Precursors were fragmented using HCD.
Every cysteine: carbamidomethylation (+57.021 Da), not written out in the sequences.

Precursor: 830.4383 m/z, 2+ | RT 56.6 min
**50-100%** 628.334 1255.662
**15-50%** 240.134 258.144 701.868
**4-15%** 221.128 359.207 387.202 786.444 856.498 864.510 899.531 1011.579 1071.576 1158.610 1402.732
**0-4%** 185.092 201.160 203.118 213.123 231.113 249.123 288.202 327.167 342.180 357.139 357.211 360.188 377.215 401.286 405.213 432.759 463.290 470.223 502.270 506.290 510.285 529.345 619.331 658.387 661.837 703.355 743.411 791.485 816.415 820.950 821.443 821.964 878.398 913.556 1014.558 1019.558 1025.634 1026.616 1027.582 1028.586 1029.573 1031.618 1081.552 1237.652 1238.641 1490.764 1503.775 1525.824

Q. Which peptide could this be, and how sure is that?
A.
#1 GVTFPSGDIQEQLIR, confident

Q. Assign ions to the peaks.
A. y2 = 288.202, y3 = 401.286, y4 = 529.345, y5 = 658.387, y6 = 786.444, y7 = 899.531, y8 = 1014.558, y9 = 1071.576, y10 = 1158.610, y11 = 1255.662, y11^2 = 628.334, y12 = 1402.732, y12^2 = 701.868, y13 = 1503.775, b3 = 258.144, b4 = 405.213, b5 = 502.270, y11-H2O = 1237.652, y11-NH3 = 1238.641, y11-H2O^2 = 619.331, b3-H2O = 240.134, b4-H2O = 387.202, a4 = 377.215, PS internal = 185.092, TF-CO internal = 221.128, TF-H2O internal = 231.113, TF internal = 249.123, PSGD internal = 357.139, PSGDI internal = 470.223

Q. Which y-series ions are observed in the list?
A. y2, y3, y4, y5, y6, y7, y8, y9, y10, y11, y12 and y13.

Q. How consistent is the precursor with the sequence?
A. The m/z should be 830.4387 in theory, so the error is -0.4 ppm.